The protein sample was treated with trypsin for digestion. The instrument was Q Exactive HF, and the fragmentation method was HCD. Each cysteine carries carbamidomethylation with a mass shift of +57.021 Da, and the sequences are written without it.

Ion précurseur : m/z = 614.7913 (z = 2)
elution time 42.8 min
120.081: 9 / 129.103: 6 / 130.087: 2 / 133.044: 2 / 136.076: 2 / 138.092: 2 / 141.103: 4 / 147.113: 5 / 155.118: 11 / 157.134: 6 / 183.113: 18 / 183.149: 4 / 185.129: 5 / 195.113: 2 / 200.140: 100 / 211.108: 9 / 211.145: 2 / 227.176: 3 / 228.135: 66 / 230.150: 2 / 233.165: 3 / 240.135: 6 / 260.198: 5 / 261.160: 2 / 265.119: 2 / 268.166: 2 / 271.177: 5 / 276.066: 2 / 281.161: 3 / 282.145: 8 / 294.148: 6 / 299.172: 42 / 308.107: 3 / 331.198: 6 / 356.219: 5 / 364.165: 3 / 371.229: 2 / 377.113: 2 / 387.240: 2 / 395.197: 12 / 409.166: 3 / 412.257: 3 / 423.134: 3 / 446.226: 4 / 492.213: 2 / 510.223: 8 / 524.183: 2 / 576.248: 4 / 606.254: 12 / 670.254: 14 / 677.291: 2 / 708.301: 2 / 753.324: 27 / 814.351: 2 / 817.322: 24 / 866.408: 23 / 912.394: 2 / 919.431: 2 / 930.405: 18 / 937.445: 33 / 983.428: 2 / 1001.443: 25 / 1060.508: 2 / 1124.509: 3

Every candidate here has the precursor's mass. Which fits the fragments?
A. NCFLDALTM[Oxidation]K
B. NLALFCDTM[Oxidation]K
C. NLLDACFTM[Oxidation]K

Choice B (NLALFCDTM[Oxidation]K). The matched b and y ions number 3 for A, 12 for B and 5 for C.

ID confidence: 99%
Annotation: 147.113: y1, 294.148: y2, 395.197: y3, 510.223: y4, 670.254: y5, 817.322: y6, 409.166: y6²⁺, 930.405: y7, 1001.443: y8, 228.135: b2, 299.172: b3, 412.257: b4, 129.103: y1-H2O, 130.087: y1-NH3, 230.150: y2-CH4SO, 331.198: y3-CH4SO, 446.226: y4-CH4SO, 492.213: y4-H2O, 606.254: y5-CH4SO, 753.324: y6-CH4SO, 866.408: y7-CH4SO, 912.394: y7-H2O, 937.445: y8-CH4SO, 983.428: y8-H2O, 211.108: b2-NH3, 281.161: b3-H2O, 282.145: b3-NH3, 200.140: a2, 271.177: a3, 157.134: LA-CO internal, 185.129: LA internal, 233.165: LF-CO internal, 261.160: LF internal, 276.066: CD internal, 308.107: FC internal, 377.113: CDT internal, 423.134: FCD internal, 524.183: FCDT internal, 120.081: imm. F, 133.044: imm. C(cam)